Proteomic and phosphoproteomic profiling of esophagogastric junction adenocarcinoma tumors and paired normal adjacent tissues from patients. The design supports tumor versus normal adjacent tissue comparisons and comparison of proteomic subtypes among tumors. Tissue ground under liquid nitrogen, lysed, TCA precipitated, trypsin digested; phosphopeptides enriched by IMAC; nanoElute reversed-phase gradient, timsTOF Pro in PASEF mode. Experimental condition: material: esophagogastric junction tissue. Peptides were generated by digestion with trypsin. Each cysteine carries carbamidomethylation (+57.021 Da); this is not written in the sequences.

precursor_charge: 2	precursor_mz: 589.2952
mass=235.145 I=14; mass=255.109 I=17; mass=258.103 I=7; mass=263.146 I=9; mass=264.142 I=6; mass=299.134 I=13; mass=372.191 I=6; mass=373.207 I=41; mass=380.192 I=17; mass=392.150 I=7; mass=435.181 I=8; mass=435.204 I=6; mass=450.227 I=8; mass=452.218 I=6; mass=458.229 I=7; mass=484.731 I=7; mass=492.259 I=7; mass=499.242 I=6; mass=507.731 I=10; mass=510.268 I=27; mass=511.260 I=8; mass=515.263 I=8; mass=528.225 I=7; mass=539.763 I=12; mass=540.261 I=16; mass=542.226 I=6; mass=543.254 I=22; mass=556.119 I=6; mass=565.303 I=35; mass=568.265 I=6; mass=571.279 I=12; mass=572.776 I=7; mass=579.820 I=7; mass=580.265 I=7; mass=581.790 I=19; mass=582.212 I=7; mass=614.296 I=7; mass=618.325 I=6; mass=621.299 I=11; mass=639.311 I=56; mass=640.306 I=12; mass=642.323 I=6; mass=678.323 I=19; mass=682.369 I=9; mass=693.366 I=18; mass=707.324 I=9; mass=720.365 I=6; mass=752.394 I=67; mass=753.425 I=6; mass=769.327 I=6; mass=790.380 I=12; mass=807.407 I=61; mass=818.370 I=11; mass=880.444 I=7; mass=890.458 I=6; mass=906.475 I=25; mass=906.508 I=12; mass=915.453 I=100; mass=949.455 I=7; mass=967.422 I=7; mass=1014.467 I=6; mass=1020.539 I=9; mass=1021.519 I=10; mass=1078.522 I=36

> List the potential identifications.
* VYYLEHPEK | 99%

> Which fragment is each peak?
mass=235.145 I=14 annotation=a2; mass=255.109 I=17 annotation=unknown; mass=258.103 I=7 annotation=unknown; mass=263.146 I=9 annotation=unknown; mass=264.142 I=6 annotation=unknown; mass=299.134 I=13 annotation=unknown; mass=372.191 I=6 annotation=unknown; mass=373.207 I=41 annotation=y3; mass=380.192 I=17 annotation=internal-LEH; mass=392.150 I=7 annotation=unknown; mass=435.181 I=8 annotation=unknown; mass=435.204 I=6 annotation=unknown; mass=450.227 I=8 annotation=unknown; mass=452.218 I=6 annotation=unknown; mass=458.229 I=7 annotation=y7++; mass=484.731 I=7 annotation=unknown; mass=492.259 I=7 annotation=y4-H2O; mass=499.242 I=6 annotation=unknown; mass=507.731 I=10 annotation=unknown; mass=510.268 I=27 annotation=y4; mass=511.260 I=8 annotation=unknown; mass=515.263 I=8 annotation=unknown; mass=528.225 I=7 annotation=unknown; mass=539.763 I=12 annotation=y8++; mass=540.261 I=16 annotation=unknown; mass=542.226 I=6 annotation=unknown; mass=543.254 I=22 annotation=internal-YLEH; mass=556.119 I=6 annotation=unknown; mass=565.303 I=35 annotation=unknown; mass=568.265 I=6 annotation=unknown; mass=571.279 I=12 annotation=unknown; mass=572.776 I=7 annotation=unknown; mass=579.820 I=7 annotation=unknown; mass=580.265 I=7 annotation=unknown; mass=581.790 I=19 annotation=unknown; mass=582.212 I=7 annotation=unknown; mass=614.296 I=7 annotation=unknown; mass=618.325 I=6 annotation=unknown; mass=621.299 I=11 annotation=y5-H2O; mass=639.311 I=56 annotation=y5; mass=640.306 I=12 annotation=unknown; mass=642.323 I=6 annotation=unknown; mass=678.323 I=19 annotation=unknown; mass=682.369 I=9 annotation=unknown; mass=693.366 I=18 annotation=unknown; mass=707.324 I=9 annotation=unknown; mass=720.365 I=6 annotation=unknown; mass=752.394 I=67 annotation=y6; mass=753.425 I=6 annotation=unknown; mass=769.327 I=6 annotation=unknown; mass=790.380 I=12 annotation=unknown; mass=807.407 I=61 annotation=unknown; mass=818.370 I=11 annotation=unknown; mass=880.444 I=7 annotation=unknown; mass=890.458 I=6 annotation=unknown; mass=906.475 I=25 annotation=unknown; mass=906.508 I=12 annotation=unknown; mass=915.453 I=100 annotation=y7; mass=949.455 I=7 annotation=unknown; mass=967.422 I=7 annotation=unknown; mass=1014.467 I=6 annotation=unknown; mass=1020.539 I=9 annotation=unknown; mass=1021.519 I=10 annotation=unknown; mass=1078.522 I=36 annotation=y8

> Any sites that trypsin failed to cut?
None were missed.

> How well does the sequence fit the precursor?
The m/z calculates to 589.2980, so the error is -4.8 ppm.

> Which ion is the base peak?
Identity of m/z 915.453: y7 - the last 7 residues (YLEHPEK), charge 1+.

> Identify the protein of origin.
Hyaluronan and proteoglycan link protein 3 (HAPLN3, Q96S86), residues 268 to 276.